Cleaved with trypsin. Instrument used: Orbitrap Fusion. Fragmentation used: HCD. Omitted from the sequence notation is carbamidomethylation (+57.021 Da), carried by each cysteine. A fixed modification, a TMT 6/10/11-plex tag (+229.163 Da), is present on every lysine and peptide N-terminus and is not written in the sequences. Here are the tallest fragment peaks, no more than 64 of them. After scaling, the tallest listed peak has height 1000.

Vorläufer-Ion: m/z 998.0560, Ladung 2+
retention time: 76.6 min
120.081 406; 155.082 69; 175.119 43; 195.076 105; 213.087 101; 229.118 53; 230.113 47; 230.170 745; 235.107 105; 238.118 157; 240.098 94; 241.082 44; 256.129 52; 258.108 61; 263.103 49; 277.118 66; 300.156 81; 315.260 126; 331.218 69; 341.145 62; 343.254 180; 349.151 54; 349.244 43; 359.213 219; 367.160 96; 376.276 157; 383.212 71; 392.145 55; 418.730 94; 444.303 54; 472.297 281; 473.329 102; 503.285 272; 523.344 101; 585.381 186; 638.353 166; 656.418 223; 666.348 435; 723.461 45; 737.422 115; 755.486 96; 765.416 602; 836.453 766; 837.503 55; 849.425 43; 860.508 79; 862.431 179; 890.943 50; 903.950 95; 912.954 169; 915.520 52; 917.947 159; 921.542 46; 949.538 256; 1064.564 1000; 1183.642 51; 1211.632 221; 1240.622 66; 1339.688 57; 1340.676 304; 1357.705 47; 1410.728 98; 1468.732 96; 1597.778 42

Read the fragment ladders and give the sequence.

Precursor: m/z 998.0560; charge: 2+; neutral mass: 1994.097 Da.

y series, reading in from the C-terminus, initial value water plus a proton (19.018):
y1 376.276: +357.258 = K(+229.16)
y2 523.344: +147.068 = F
y4 723.461: +200.117 = a gap (could be L/I + S, or T + V, in either order)
y5 837.503: +114.042 = N
y 1240.622: +403.119 = residues not identified by this step
y 1339.688: +99.066 = V
y 1410.728: +71.040 = A
Mass difference, last y ion to MH+: 584.38 = residues not identified by this step

b ions: N-terminus first, starting mass one proton (1.007):
b1 359.213: +358.206 = E with the terminal +229.16
b2 472.297: +113.084 = L/I
b3 585.381: +113.084 = L/I
b4 656.418: +71.037 = A
b5 755.486: +99.068 = V
b6 915.520: +160.034 = C(+57.02)

Given the precursor mass, the b ion at 915.520 and the y ion at 837.503 break bonds that are 243.09 apart: a gap (could be D + Q, or E + N, or G + W, in either order)

Together the steps give ELLAVC<243.09>N<200.117>FK, with each open stretch written as its mass. Mass does not tell L from I, so L stands for either.

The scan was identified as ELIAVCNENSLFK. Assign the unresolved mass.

243.09 Da is NE, whose residues add up to 243.086.
200.117 Da is SL, whose residues add up to 200.116.
Calculated mass 1994.091 Da; observed 1994.097 Da.

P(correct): 0.99
Annotation:
imm F: 120.081
cleaved tag: 230.170
a1: 331.218
b1: 359.213
y1: 376.276
a2: 444.303
b2: 472.297
y2: 523.344
b3: 585.381
b4: 656.418
y4: 723.461
b5: 755.486
y5: 837.503
b6: 915.520
y8: 1240.622
y9: 1339.688
y10: 1410.728